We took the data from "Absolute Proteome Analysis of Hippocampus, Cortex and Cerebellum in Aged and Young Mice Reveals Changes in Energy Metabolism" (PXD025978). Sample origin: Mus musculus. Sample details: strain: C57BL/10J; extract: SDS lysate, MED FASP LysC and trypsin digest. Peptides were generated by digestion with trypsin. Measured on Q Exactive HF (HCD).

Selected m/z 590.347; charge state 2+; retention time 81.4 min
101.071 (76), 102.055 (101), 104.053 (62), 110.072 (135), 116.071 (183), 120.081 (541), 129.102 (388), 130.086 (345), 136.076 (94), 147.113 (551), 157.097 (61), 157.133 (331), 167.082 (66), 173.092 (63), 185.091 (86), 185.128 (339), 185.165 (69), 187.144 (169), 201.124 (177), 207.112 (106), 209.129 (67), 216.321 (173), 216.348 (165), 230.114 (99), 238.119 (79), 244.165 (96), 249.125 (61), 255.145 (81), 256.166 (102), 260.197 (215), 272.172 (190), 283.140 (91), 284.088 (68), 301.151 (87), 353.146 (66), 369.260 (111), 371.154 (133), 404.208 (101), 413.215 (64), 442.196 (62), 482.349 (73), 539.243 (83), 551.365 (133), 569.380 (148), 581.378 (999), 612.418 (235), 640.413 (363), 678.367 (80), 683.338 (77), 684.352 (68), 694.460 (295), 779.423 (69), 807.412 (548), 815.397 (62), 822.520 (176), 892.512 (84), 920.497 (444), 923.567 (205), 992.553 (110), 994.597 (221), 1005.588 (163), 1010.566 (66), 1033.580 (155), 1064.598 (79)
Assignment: FRFLNELIK
Certainty: fairly high, 95%
Elemental formula: C57H90N14O13
Monoisotopic mass: 1178.6812 Da
Intensity explained: 34%
Bond coverage: 4 of 8
Order not shown by the fragments: F1-N5
Interpreted peaks: 102.055 -> E immonium | 120.081 -> F immonium | 129.102 -> y1-H2O | 130.086 -> y1-NH3 | 147.113 -> y1 | 260.197 -> y2 | 404.208 -> b6++ | 678.367 -> b5 | 779.423 -> a6 | 807.412 -> b6 | 920.497 -> b7 | 1005.588 -> a8 | 1033.580 -> b8
Likely also present: ALATQLPVIPR (2+), giving 185.128 -> b2 | 256.166 -> b3 | 272.172 -> y2 | 581.378 -> y5 | 694.460 -> y6 | 822.520 -> y7 | 923.567 -> y8 | 994.597 -> y9